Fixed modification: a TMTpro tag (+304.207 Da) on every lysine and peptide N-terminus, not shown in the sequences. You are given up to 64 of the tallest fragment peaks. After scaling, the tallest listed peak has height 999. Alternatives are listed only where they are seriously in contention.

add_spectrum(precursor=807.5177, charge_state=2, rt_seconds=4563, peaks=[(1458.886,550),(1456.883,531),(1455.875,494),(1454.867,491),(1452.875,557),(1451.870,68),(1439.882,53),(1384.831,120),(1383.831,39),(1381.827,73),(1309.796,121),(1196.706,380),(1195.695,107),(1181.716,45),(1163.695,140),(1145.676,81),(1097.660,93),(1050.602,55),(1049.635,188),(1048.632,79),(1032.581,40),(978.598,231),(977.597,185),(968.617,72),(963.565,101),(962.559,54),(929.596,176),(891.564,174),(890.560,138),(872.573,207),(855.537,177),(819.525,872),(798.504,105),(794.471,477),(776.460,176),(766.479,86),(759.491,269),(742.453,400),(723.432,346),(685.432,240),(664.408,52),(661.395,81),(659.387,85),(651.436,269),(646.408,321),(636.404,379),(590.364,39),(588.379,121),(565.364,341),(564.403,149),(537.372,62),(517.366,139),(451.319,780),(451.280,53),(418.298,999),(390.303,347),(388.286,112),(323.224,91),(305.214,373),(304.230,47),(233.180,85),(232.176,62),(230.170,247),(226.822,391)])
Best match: LVELLGPHK (0.99)
Molecular formula: C63[13C]14H130N14[15N]4O18
From protein: Lon protease (lon, Q6MH16)
Protein's organism: Bdellovibrio bacteriovorus
Order not fixed by the main ion series: none
Assigned peaks: 305.214 [cleaved tag] | 390.303 [a1] | 418.298 [b1] | 451.319 [y1] | 517.366 [b2] | 588.379 [y2] | 646.408 [b3] | 685.432 [y3] | 742.453 [y4] | 759.491 [b4] | 798.504 [p-H2O++] | 855.537 [y5] | 872.573 [b5] | 929.596 [b6] | 968.617 [y6] | 1097.660 [y7] | 1163.695 [b8]

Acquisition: This sample is of Bdellovibrio bacteriovorus HD100 origin. Conditions of this sample: strain: HD100 and K-12 MG1655; material: cell pellet; genotype: wild type; medium: Ca/HEPES buffer. Protease: trypsin. Data acquired on Orbitrap Fusion Lumos.